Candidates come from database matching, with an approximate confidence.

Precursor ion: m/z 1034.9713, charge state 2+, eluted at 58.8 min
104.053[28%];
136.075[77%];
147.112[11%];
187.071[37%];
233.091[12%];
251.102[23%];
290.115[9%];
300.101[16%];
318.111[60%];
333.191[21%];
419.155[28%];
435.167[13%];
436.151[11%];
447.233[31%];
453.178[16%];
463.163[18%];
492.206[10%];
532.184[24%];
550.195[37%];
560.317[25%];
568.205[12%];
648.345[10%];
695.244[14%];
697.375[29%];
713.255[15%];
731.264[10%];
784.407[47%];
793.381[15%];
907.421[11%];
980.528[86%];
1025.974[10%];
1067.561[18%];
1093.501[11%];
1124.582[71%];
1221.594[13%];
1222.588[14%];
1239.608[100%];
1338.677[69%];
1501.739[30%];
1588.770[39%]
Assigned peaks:
imm M 104.053
imm Y 136.075
y1 147.112
b2 187.071
internal YS-H2O 233.091
internal YS 251.102
a3 290.115
b3-H2O 300.101
b3 318.111
y2 333.191
y3 447.233
b4-H2O 463.163
b5-H2O 550.195
y4 560.317
b5 568.205
internal PVSHLN 648.345
y5 697.375
b6-H2O 713.255
b6 731.264
y6 784.407
y8 980.528
parent-H2O^2 1025.974
y9 1067.561
y10 1124.582
y11-H2O 1221.594
y11-NH3 1222.588
y11 1239.608
y12 1338.677
y13 1501.739
y14 1588.770
Proposed peptides:
1. EGMYSYVDGSPVSHLNWK - almost certain
Modified residues: none; Elemental formula: C93H133N23O29S; Explained intensity: 87%; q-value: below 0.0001; Protein match: Nascent polypeptide-associated complex subunit alpha, muscle-specific form-like isoform X1 (LOC116289450, A0A6P8H9N4); Position in protein: 322-339

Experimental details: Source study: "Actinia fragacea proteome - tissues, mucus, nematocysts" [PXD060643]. Source organism: Actinia fragacea. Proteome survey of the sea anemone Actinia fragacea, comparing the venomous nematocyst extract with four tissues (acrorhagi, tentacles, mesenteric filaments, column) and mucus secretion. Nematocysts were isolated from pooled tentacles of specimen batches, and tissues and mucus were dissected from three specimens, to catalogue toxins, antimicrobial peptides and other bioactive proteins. Sample conditions: material: nematocysts; extract: SDT buffer protein extract, trypsin digest. Proteolytic enzyme: trypsin. Analysis was carried out on Q Exactive HF.